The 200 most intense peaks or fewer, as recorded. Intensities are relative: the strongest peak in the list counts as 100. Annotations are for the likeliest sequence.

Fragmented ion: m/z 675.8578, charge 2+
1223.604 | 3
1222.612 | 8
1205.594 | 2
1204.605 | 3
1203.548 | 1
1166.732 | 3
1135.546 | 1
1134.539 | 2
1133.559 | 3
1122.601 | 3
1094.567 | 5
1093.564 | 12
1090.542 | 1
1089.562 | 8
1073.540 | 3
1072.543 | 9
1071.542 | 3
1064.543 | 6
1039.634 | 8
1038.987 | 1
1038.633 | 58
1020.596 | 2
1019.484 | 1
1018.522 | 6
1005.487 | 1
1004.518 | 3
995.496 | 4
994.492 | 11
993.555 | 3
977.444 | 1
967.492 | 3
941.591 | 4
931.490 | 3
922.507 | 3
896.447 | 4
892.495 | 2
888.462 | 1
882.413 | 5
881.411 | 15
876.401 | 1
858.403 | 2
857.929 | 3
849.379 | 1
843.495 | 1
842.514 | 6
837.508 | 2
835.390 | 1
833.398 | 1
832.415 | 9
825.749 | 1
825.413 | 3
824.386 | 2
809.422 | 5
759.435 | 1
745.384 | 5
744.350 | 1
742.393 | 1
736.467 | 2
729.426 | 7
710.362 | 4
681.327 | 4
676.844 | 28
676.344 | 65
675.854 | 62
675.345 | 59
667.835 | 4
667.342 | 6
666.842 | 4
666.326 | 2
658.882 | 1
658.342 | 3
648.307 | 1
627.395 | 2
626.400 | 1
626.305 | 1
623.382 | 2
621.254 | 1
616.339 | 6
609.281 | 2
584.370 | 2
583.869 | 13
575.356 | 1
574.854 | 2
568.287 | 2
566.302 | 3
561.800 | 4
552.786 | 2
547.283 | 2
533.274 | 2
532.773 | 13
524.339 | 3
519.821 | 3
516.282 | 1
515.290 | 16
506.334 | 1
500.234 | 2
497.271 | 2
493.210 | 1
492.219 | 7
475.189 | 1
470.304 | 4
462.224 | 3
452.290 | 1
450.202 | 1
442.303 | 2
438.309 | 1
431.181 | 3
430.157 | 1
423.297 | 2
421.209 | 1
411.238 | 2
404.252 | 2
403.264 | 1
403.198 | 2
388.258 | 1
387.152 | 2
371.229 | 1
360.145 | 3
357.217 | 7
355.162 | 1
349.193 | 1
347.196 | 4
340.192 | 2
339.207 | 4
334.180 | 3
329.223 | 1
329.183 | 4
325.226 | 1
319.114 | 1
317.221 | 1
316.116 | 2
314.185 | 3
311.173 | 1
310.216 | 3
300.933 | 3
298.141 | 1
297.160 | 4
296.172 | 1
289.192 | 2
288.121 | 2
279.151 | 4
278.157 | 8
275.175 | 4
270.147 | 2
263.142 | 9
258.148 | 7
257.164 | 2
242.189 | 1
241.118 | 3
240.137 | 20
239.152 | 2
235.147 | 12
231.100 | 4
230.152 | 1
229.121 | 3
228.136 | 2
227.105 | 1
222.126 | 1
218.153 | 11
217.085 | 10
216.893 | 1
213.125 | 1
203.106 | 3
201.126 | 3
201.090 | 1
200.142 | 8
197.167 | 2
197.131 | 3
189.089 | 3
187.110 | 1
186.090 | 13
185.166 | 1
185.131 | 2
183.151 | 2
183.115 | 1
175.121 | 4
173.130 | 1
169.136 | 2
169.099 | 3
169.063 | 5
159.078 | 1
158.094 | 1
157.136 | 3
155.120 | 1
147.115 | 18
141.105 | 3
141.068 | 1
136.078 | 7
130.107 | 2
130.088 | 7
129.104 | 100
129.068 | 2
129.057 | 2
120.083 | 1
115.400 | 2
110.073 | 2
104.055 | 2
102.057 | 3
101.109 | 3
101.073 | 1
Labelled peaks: y1 (147.115) | y2 (218.153) | y3 (347.196) | y4 (462.224) | y7 (824.386) | y8 (881.411) | y9 (994.492) | y10 (1093.564) | y10²⁺ (547.283) | y11 (1222.612) | b2 (258.148) | b3 (357.217) | b4 (470.304) | b9 (1004.518) | b10 (1133.559) | b11 (1204.605) | y1-H2O (129.104) | y1-NH3 (130.088) | y2-H2O (200.142) | y2-NH3 (201.126) | y3-H2O (329.183) | b2-H2O (240.137) | b2-NH3 (241.118) | b3-H2O (339.207) | b3-NH3 (340.192) | b4-H2O (452.290) | a1 (101.109) | a2 (230.152) | a3 (329.223) | parent-H2O²⁺ (666.842) | parent-NH3²⁺ (667.342) | parent²⁺ (675.854) | internal DEA (316.116) | immonium E (102.057) | immonium F (120.083) | y1-H2O M+1 (130.107) | y8 M+1 (882.413) | y9 M+1 (995.496) | y10 M+1 (1094.567)
Top candidate: KEVLGNTFDEAK, probability 99%
Elemental formula: C59H95N15O21; Theoretical neutral mass: 1349.6827 Da; Share of listed intensity explained: 35%; Bond coverage: 9 of 11; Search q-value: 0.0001; From protein: L,D-TPase catalytic domain-containing protein (CKN69_05240, A0A7Z8CZA0); Position in protein: 161-172; Taxon: Carnobacterium divergens; Observed mass: 1349.701 Da; Order not shown by the fragments: N6-F8
Probable second peptide in the scan: GQKPVILTPEAAK/2 at m/z 676.41, with b2 (186.090) | y3 (289.192) | b3 (314.185) | b4 (411.238) | y5 (515.290) | y6 (616.339) | y7 (729.426) | y8 (842.514) | y10 (1038.633) | y11 (1166.732)

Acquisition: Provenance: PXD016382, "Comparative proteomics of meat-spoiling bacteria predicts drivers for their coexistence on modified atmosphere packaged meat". Experimental condition: material: bacterial cells; medium: meat simulation medium; time: exponential growth phase. Proteins were subjected to digestion with trypsin. Setup: Q Exactive HF-X, HCD.